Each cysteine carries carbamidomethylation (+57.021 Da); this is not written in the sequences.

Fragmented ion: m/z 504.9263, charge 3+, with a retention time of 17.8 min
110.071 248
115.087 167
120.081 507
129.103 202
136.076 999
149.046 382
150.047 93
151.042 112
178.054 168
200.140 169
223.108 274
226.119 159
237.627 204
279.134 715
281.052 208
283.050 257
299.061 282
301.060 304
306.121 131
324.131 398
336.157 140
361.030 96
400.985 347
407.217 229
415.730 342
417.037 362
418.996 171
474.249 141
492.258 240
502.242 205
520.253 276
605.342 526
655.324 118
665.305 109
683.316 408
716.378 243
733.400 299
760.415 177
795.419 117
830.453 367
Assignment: EGHPVYPQLRPGY (99%)
Elemental formula: C70H101N19O19; Monoisotopic mass: 1511.7521 Da; Error: +3.3 ppm; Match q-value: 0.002; Specificity: one end was not made by the enzyme
Ions assigned:
Y immonium: 136.076
y5: 605.342
b6: 683.316
b3: 324.131
y7: 830.453
y7²⁺: 415.730
y6: 733.400
b5: 520.253
H immonium: 110.071
y6-NH3: 716.378
y4: 492.258
y7-NH3²⁺: 407.217
b5-H2O: 502.242
internal PQ: 226.119
y4-H2O: 474.249
y3: 336.157
b3-H2O: 306.121
a6: 655.324
b6-H2O: 665.305

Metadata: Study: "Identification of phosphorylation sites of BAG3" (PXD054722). The origin of the sample is Homo sapiens. Recorded for this sample: strain: HEK293; material: cells; genotype: BAG3-FLAG + CaMKIIδ(D-S)-Myc overexpression; extract: anti-FLAG immunoprecipitate, BAG3 gel band, trypsin digest. Digest: trypsin. Setup: Q Exactive, HCD.